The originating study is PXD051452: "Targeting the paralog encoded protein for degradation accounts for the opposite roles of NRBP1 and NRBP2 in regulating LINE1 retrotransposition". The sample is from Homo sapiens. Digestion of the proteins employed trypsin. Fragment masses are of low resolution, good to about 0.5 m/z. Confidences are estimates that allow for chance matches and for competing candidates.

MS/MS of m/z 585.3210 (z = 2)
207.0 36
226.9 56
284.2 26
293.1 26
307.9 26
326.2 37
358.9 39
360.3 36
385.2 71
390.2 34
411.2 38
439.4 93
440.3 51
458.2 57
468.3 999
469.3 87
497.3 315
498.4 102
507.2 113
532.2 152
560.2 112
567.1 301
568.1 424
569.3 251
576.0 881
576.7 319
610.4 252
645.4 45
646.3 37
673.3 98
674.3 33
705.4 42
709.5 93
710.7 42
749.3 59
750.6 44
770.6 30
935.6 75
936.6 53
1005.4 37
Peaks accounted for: 207.0 (a2); 468.3 (y8++); 497.3 (y4); 498.4 (y4 iso1); 532.2 (a5); 560.2 (b5); 576.0 (p-H2O++); 610.4 (y5); 645.4 (a6); 673.3 (b6); 674.3 (b6 iso1); 709.5 (y6); 710.7 (y6 iso1); 935.6 (y8); 936.6 (y8 iso1)
Putative IDs: {"M(+31.99)APEVLPKPR": "highly likely"}
Modifications: dioxidation on M1; Chemical formula: C51H88N14O15S; Calculated mass: 1168.6274 Da; Error: +0.0 ppm; Bond coverage: 4 of 9; Observed mass: 1168.627 Da